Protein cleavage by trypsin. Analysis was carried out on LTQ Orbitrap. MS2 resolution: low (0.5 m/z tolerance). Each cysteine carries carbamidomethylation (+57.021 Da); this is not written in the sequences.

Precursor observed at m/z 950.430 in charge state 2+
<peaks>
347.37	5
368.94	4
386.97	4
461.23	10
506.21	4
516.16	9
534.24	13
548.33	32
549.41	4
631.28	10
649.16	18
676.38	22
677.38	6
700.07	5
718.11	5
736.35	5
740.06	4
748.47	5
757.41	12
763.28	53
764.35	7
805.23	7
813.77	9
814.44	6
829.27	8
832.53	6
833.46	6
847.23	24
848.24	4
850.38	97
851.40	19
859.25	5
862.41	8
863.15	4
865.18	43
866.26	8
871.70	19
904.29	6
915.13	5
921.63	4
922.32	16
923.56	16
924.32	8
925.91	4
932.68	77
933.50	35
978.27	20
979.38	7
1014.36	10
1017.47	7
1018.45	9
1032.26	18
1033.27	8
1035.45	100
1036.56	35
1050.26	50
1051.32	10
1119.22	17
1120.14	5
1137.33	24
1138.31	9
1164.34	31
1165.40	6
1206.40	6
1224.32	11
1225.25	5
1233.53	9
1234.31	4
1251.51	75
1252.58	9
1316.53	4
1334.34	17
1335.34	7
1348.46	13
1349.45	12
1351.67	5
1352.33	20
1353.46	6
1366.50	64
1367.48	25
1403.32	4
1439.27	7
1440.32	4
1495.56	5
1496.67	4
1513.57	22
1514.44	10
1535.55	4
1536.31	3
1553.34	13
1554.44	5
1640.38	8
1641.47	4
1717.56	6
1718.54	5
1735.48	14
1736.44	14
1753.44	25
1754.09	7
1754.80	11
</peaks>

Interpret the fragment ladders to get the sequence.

Precursor neutral mass is 1898.845 Da (m/z 950.430, charge state 2+).

Stepping through the y ions from the C-terminus, beginning from water plus a proton (19.018):
y? 461.23: +442.21 = residues not identified by this step
y? 548.33: +87.10 = S
y? 676.38: +128.05 = K/Q
y? 763.28: +86.90 = S
y? 850.38: +87.10 = S
y? 978.27: +127.89 = K/Q
y? 1035.45: +57.18 = G
y? 1164.34: +128.89 = E
y? 1251.51: +87.17 = S
y? 1366.50: +114.99 = D
y? 1513.57: +147.07 = F
Interval from the last y ion to the full peptide (MH+): 386.28 = residues not identified by this step

b ladder (N-terminus first), start = proton (1.007):
b? 386.97: +385.96 = residues not identified by this step
b? 534.24: +147.27 = F
b? 649.16: +114.92 = D
b? 736.35: +87.19 = S
b? 865.18: +128.83 = E
b? 922.32: +57.14 = G
b? 1050.26: +127.94 = K/Q
b? 1137.33: +87.07 = S
b? 1224.32: +86.99 = S
b? 1352.33: +128.01 = K/Q
b? 1553.34: +201.01 = tentatively N + S, order unknown
b? 1640.38: +87.04 = S
b? 1753.44: +113.06 = L/I
End of the b ladder to MH+ - H2O: 128.40 = K/Q

Between the cleavages of b 1553.34 and y 461.23, by the precursor mass: 113.71 = N

Result: [385.96]FDSEG(K/Q)SS(K/Q)SNSL(K/Q), incomplete where a mass is shown. L = Leu or Ile.

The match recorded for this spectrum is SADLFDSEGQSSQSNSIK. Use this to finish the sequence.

The gap of 385.96 is SADL, calculated 386.180.
The whole peptide comes to 1898.849 Da, against 1898.845 measured.

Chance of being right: 99%
Ion assignments:
- y10, 1035.45
- y8, 850.38
- y12, 1251.51
- y13, 1366.50
- y7, 763.28
- b10, 1050.26
- b8, 865.18
- y10 iso1, 1036.56
- y5, 548.33
- y11, 1164.34
- b17, 1753.44
- y13 iso1, 1367.48
- b8-H2O, 847.23
- b11, 1137.33
- y6, 676.38
- y14, 1513.57
- b13, 1352.33
- y9, 978.27
- y8 iso1, 851.40
- b6, 649.16
- b10-H2O, 1032.26
- b11-H2O, 1119.22
- b13-H2O, 1334.34
- b9, 922.32
- b17-H2O, 1735.48
- b17-H2O iso1, 1736.44
- b5, 534.24
- y13-H2O, 1348.46
- b15, 1553.34
- y13-H2O iso1, 1349.45
- y14^2, 757.41
- b12, 1224.32
- b10 iso1, 1051.32
- y4, 461.23
- y14 iso1, 1514.44
- b6-H2O, 631.28
- b11 iso1, 1138.31
- y15^2, 813.77
- y12 iso1, 1252.58
- b5-H2O, 516.16
- y12-H2O, 1233.53
- y10-NH3, 1018.45
- b8 iso1, 866.26
- y16-H2O^2, 862.41
- b16, 1640.38
- y7 iso1, 764.35
- y9 iso1, 979.38
- y10-H2O, 1017.47
- b12-H2O, 1206.40
- y11 iso1, 1165.40
- y6 iso1, 677.38
- b13 iso1, 1353.46
- b9-H2O, 904.29
- b11-H2O iso1, 1120.14
- b7, 736.35
- b15 iso1, 1554.44
- b12 iso1, 1225.25
- b7-H2O, 718.11
- y14-H2O, 1495.56
- b15-H2O, 1535.55
- b4, 386.97
- y5 iso1, 549.41
- b8-H2O iso1, 848.24
- b16 iso1, 1641.47
- b4-H2O, 368.94
- a5, 506.21